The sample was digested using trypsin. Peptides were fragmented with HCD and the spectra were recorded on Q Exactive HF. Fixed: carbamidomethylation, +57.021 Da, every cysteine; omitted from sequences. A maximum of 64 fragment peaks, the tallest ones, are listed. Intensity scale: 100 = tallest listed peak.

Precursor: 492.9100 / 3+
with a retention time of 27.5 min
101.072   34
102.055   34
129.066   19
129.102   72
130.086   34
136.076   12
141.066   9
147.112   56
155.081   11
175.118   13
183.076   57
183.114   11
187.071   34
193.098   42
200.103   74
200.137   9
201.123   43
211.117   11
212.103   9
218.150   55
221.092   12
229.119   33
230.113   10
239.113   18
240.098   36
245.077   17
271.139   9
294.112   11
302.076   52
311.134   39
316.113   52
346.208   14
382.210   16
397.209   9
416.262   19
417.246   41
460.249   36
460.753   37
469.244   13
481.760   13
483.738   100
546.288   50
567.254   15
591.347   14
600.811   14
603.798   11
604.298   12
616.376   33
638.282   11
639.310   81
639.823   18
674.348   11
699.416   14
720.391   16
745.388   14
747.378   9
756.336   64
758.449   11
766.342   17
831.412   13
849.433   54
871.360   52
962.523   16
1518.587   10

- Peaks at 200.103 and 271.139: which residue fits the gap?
  For a gap of 71.036, the match is alanine (A), with residue mass 71.037.

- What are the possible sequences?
  AQADEIEENTTKK, very strong

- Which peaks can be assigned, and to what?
  y1 +K 147.112, y5 591.347, y6 +E 720.391, y7 +E 849.433, y8 +I 962.523, y8^2 481.760, y9^2 +E 546.288, y10^2 +D 603.798, y11^2 +A 639.310, b2 +AQ 200.103, b3 +A 271.139, y1-H2O 129.102, y1-NH3 130.086, y7-H2O 831.412, b2-NH3 183.076, internal-ADE 316.113, immonium Q 101.072, immonium E 102.055, y10^2 isotope 604.298

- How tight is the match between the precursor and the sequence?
  By calculation the m/z is 492.9107, which means an error of -1.5 ppm.

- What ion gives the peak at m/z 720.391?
  Peak at m/z 720.391, assigned y6: the last 6 residues (ENTTKK), charge 1+.

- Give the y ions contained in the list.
  y1, y5, y6, y7, y8, y9, y10 and y11.

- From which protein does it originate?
  ABC transporter ATP-binding protein (BSQ49_06340, A0A3Q8CXK8, Liquorilactobacillus hordei), residues 546 to 558.